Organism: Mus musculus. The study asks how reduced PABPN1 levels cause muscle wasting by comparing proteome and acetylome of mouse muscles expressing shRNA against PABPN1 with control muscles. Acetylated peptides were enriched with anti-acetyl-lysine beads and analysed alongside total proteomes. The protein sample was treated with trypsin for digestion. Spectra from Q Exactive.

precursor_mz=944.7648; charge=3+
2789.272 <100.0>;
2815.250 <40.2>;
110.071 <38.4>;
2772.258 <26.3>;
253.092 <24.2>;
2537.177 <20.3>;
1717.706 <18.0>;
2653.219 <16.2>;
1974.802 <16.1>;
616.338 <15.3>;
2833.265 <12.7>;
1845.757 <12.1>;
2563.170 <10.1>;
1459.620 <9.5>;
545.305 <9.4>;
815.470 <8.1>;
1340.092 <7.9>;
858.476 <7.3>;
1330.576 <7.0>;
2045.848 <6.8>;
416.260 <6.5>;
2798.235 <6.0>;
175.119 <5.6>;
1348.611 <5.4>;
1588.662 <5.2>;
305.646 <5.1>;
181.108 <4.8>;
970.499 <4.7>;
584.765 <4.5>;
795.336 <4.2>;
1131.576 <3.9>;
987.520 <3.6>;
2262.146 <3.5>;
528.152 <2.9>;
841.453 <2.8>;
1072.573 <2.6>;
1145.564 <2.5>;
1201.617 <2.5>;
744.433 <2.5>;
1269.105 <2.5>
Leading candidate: HDC(+57.02)DLLREQYEEEQEAK(+43.01)AELQR - probable, 85%; alternatively other - unlikely, 15%
Molecular formula: C116H182N36O45S
Monoisotopic mass: 2831.2780 Da
Explained intensity: 42%
Cleavages seen: 13 of 21
Residues whose order the peaks leave open: H1-D2, C3-D4, L5-Y10, L20-Q21
Peak annotations: y1 at 175.119; y3 at 416.260; y4 at 545.305; y5 at 616.338; y7 at 858.476; y8 at 987.520; b2 at 253.092; b4 at 528.152; b10 at 1330.576; b11 at 1459.620; b12 at 1588.662; b13 at 1717.706; b14 at 1845.757; b15 at 1974.802; b16 at 2045.848; y7-NH3 at 841.453; y8-NH3 at 970.499; y20-NH3 at 2563.170; imm(H) at 110.071